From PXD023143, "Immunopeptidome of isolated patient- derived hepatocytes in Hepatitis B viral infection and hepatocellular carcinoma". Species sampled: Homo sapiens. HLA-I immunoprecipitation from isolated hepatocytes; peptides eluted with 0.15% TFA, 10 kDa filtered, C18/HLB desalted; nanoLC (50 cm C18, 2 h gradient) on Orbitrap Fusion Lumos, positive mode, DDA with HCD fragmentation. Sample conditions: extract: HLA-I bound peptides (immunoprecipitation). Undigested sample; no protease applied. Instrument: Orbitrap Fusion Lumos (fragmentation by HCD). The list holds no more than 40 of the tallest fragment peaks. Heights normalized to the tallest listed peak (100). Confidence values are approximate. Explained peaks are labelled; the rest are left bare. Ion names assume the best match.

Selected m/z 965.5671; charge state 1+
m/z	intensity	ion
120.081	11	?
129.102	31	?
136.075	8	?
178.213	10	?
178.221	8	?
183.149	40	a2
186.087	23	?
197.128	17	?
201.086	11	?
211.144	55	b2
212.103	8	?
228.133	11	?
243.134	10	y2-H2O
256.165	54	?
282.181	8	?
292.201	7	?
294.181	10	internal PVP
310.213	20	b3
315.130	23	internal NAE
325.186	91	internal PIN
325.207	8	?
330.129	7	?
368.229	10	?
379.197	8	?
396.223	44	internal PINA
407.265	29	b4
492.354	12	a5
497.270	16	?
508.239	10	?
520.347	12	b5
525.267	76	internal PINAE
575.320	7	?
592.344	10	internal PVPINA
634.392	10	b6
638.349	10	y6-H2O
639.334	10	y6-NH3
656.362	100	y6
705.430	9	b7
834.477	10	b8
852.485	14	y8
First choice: IPVPINAEL - almost certain, 99%
Elemental formula: C45H76N10O13 | Monoisotopic mass: 964.5593 Da | Mass error: +0.5 ppm | Matched intensity: 69% | Bonds covered: 8 of 8 | Source protein: TATA-binding protein-associated factor 172 (BTAF1, O14981) | Observed mass: 964.560 Da | Order not shown by the fragments: none